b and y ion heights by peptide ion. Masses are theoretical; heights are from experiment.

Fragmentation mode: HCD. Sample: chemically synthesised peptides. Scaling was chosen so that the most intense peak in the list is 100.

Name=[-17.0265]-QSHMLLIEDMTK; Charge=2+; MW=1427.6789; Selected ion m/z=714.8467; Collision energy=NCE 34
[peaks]
147.113[50] <y1>|248.160[36] <y2>
336.130[100] <b3>|379.201[18] <y3>
467.171[84] <b4>|494.228[26] <y4>
580.255[55] <b5>|623.271[26] <y5>
693.339[48] <b6>|736.355[30] <y6>
806.423[14] <b7>|849.439[38] <y7>
962.523[31] <y8>|1050.492[16] <b9>
1093.563[17] <y9>

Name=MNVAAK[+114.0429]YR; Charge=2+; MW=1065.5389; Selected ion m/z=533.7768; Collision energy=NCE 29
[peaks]
175.119[7] <y1>|246.091[73] <b2>
338.182[9] <y2>|345.159[22] <b3>
361.701[4] <y5++>|411.235[3] <y6++>
416.196[3] <b4>|487.233[1] <b5>
580.320[15] <y3>|651.357[51] <y4>
722.394[100] <y5>|821.463[44] <y6>
935.506[17] <y7>

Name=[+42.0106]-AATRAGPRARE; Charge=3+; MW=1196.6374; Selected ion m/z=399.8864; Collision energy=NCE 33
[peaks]
148.060[13] <y1>|185.092[45] <b2>
221.624[3] <b4++>|286.140[4] <b3>
304.162[10] <y2>|314.680[19] <y5++>
343.191[36] <y6++>|375.199[58] <y3>
378.709[100] <y7++>|412.230[53] <b8++>
442.241[28] <b4>|447.749[32] <b9++>
456.760[43] <y8++>|507.284[7] <y9++>
513.278[76] <b5>|542.802[20] <y10++>
570.299[40] <b6>|685.374[8] <y6>

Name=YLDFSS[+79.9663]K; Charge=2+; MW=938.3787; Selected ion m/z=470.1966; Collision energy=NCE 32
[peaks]
147.113[65] <y1>|277.155[91] <b2>
314.111[18] <y2>|392.182[50] <b3>
401.143[19] <y3>|663.239[100] <y5>
776.323[39] <y6>

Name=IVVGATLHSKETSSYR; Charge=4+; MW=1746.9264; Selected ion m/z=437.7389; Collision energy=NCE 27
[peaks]
175.119[3] <y1>|213.160[14] <b2>
338.182[2] <y2>|425.214[3] <y3>
460.569[2] <y12+++>|479.235[3] <y8++>
479.576[12] <y13+++>|512.246[5] <y4>
512.599[23] <y14+++>|545.621[1] <y15+++>
547.765[11] <y9++>|604.307[6] <y10++>
613.294[5] <y5>|654.831[9] <y11++>
690.349[18] <y12++>|718.860[100] <y13++>
742.337[3] <y6>|768.394[8] <y14++>
870.432[1] <y7>|957.464[5] <y8>
1094.522[2] <y9>

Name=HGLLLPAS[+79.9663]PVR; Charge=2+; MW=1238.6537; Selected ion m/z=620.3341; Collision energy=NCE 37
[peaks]
175.119[52] <y1>|195.088[100] <b2>
308.172[87] <b3>|371.240[49] <y3>
421.256[64] <b4>|534.340[38] <b5>
538.238[7] <y4>|706.328[15] <y6>
1102.602[8] <y10>

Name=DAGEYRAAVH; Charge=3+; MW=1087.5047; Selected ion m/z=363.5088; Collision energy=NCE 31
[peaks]
156.077[100] <y1>|187.071[14] <b2>
244.093[1] <b3>|255.145[8] <y2>
277.164[4] <y5++>|326.182[2] <y3>
358.696[23] <y6++>|397.219[4] <y4>
423.217[6] <y7++>|451.728[41] <y8++>
487.246[5] <y9++>|553.320[2] <y5>
716.384[3] <y6>